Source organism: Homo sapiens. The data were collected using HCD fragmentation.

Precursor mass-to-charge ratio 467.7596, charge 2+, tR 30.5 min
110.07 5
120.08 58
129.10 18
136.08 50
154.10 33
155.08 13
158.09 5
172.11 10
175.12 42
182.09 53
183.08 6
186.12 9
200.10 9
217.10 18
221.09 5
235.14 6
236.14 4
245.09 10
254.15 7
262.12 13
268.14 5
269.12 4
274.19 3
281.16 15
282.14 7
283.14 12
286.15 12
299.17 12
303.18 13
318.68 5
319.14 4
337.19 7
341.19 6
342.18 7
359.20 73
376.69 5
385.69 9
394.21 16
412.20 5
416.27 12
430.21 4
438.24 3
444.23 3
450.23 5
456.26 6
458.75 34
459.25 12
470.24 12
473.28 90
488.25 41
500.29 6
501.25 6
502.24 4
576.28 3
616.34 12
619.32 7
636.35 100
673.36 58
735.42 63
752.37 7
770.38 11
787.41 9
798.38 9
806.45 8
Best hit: QAVYGLQR
Reliability: very strong
Elemental formula: C41H67N13O12
Calculated mass: 933.5032 Da
Share of listed intensity explained: 53%
Protein match: Transmembrane and coiled-coil domain-containing protein 3 (TMCO3, Q6UWJ1)
Position in protein: 112-119
Stretches of unproven order: none
Peak annotations:
136.08 → immonium Y
158.09 → y1-NH3
172.11 → a2
175.12 → y1
182.09 → b2-H2O
183.08 → b2-NH3
200.10 → b2
221.09 → internal YG
281.16 → b3-H2O
282.14 → b3-NH3
286.15 → y2-NH3
299.17 → b3
303.18 → y2
318.68 → y5²⁺
416.27 → y3
444.23 → b4-H2O
456.26 → y4-NH3
458.75 → p-H2O²⁺
459.25 → p-NH3²⁺
473.28 → y4
501.25 → b5-H2O
502.24 → b5-NH3
619.32 → y5-NH3
636.35 → y5
735.42 → y6
806.45 → y7